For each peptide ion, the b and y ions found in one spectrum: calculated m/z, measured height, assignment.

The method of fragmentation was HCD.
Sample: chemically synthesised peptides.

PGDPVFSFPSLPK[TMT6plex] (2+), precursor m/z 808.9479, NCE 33
270.108 / 36% [b3],
367.161 / 14% [b4],
376.276 / 14% [y1],
466.230 / 18% [b5],
473.328 / 85% [y2],
586.413 / 6% [y3],
613.298 / 11% [b6],
674.397 / 3% [y10++],
700.330 / 7% [b7],
770.497 / 100% [y5],
847.398 / 9% [b8],
917.566 / 21% [y6],
1004.598 / 22% [y7],
1151.666 / 14% [y8],
1347.787 / 2% [y10],
1462.814 / 2% [y11]

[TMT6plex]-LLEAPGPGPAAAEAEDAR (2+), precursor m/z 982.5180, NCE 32
175.119 / 10% [y1],
246.156 / 77% [y2],
343.254 / 42% [b1],
361.183 / 8% [y3],
456.338 / 33% [b2],
490.226 / 2% [y4],
561.263 / 16% [y5],
577.775 / 5% [y12++],
585.381 / 94% [b3],
606.286 / 2% [y13++],
654.813 / 14% [y14++],
656.418 / 100% [b4],
690.331 / 9% [y15++],
753.471 / 5% [b5],
761.342 / 5% [y7],
810.492 / 15% [b6],
832.380 / 4% [y8],
907.545 / 1% [b7],
964.567 / 7% [b8],
1000.469 / 8% [y10],
1057.491 / 2% [y11],
1132.656 / 3% [b10],
1154.544 / 9% [y12],
1203.693 / 2% [b11],
1211.565 / 7% [y13],
1308.618 / 54% [y14],
1379.655 / 15% [y15],
1403.773 / 3% [b13],
1508.698 / 5% [y16],
1621.782 / 5% [y17],
1718.880 / 4% [b16]

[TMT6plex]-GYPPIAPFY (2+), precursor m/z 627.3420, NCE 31
182.081 / 3% [y1],
287.192 / 3% [b1],
329.150 / 20% [y2],
426.202 / 40% [y3],
450.255 / 37% [b2],
497.239 / 8% [y4],
547.308 / 11% [b3],
644.361 / 2% [b4],
757.445 / 49% [b5],
828.482 / 100% [b6],
1072.603 / 2% [b8]

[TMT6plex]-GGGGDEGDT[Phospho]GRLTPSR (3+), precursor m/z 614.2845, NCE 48
175.119 / 90% [y1],
180.106 / 2% [y3++],
262.151 / 8% [y2],
287.192 / 12% [b1],
344.213 / 9% [b2],
359.204 / 62% [y3],
365.222 / 3% [y6++],
393.733 / 20% [y7++],
401.235 / 18% [b3],
458.256 / 35% [b4],
460.251 / 32% [y4],
570.264 / 2% [y10++],
573.283 / 100% [b5],
702.326 / 12% [b6],
759.347 / 11% [b7],
874.374 / 13% [b8],
967.472 / 3% [y8]

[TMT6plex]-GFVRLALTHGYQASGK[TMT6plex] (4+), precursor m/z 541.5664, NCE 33
260.668 / 5% [y3++],
287.192 / 2% [b1],
345.218 / 8% [b4++],
360.216 / 3% [y5++],
376.276 / 51% [y1],
401.760 / 2% [b5++],
408.919 / 35% [b9+++],
427.926 / 79% [b10+++],
433.297 / 58% [y2],
434.260 / 4% [b2],
437.279 / 7% [b6++],
482.280 / 14% [b11+++],
493.821 / 14% [b7++],
520.329 / 98% [y3],
524.966 / 23% [b12+++],
533.328 / 6% [b3],
544.345 / 100% [b8++],
548.646 / 5% [b13+++],
591.366 / 87% [y4],
612.874 / 32% [b9++],
641.385 / 73% [b10++],
719.425 / 23% [y5],
722.917 / 29% [b11++],
786.946 / 7% [b12++],
882.488 / 5% [y6],
939.510 / 5% [y7],
986.635 / 2% [b7],
1087.682 / 7% [b8]

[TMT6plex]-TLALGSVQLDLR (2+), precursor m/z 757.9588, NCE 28
175.119 / 8% [y1],
288.203 / 100% [y2],
331.218 / 10% [b1],
403.230 / 1% [y3],
444.302 / 10% [b2],
515.339 / 13% [b3],
628.423 / 13% [b4],
644.373 / 1% [y5],
685.445 / 3% [b5],
743.441 / 2% [y6],
772.477 / 5% [b6],
830.473 / 2% [y7],
871.545 / 5% [b7],
887.495 / 10% [y8],
999.604 / 4% [b8],
1000.579 / 7% [y9],
1071.616 / 6% [y10],
1112.688 / 2% [b9],
1184.700 / 7% [y11],
1227.715 / 44% [b10],
1340.799 / 2% [b11]